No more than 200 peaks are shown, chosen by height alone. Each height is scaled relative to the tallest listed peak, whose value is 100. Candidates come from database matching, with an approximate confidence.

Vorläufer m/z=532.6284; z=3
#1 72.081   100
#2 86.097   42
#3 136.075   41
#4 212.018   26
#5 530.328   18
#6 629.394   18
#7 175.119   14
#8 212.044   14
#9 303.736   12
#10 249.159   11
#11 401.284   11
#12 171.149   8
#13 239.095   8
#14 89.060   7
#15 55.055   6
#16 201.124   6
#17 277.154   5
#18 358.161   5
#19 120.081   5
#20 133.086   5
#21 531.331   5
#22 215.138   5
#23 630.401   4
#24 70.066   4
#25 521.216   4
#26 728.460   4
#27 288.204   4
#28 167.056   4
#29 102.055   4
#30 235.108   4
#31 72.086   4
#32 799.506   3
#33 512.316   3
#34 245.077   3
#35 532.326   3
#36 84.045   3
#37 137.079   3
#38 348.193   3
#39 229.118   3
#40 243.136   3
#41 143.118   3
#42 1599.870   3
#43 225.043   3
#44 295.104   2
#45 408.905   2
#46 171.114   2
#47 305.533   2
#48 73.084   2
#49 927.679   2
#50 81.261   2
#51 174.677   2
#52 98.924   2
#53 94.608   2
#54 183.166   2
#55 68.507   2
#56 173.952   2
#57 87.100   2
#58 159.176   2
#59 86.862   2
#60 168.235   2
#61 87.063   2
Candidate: YIEDIYAVVELLR (confident, 99%)
Mass error: +1.7 ppm | Backbone bonds with an ion: 9 of 12 | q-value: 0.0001 | Taxon: Fructobacillus tropaeoli | Observed mass: 1594.863 Da | Residues whose order the peaks leave open: Y1-I2, E3-D4, I5-Y6
Annotated peaks:
72.081  Imm-V
73.084  Imm-V M+1
84.045  Imm-E-H2O
86.097  Imm-L/I
87.100  Imm-L/I M+1
102.055  Imm-E
136.075  Imm-Y
137.079  Imm-Y M+1
143.118  AV-CO internal
171.114  AV internal
175.119  y1
201.124  DI-CO internal
229.118  DI internal
235.108  YA internal
245.077  ED internal
249.159  a2
277.154  b2
288.204  y2
348.193  IYA internal
358.161  IED internal
401.284  y3
512.316  y4-H2O
521.216  b4
530.328  y4
531.331  y4 M+1
629.394  y5
630.401  y5 M+1
728.460  y6
799.506  y7

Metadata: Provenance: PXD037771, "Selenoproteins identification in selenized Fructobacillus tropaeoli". Sampled organism(s): Fructobacillus tropaeoli. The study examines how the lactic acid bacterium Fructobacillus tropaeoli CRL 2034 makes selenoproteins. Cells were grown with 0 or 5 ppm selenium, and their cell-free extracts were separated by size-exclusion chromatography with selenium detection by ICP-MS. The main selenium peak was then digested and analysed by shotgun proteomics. Cell-free extract separated by SEC (Superdex 200) with ICP-MS detection of Se; main peak collected, reduced (DTT), alkylated (iodoacetamide), trypsin digested on filter; nanoLC C18 90 min gradient, Q Exactive HF MS/MS. Sample conditions: strain: CRL 2034; material: cell-free extract; medium: MRSf; time: 24 h growth; extract: size-exclusion chromatography selenium peak fraction, trypsin digest. Digestion of the proteins employed trypsin. Instrument and fragmentation method: Q Exactive HF, HCD.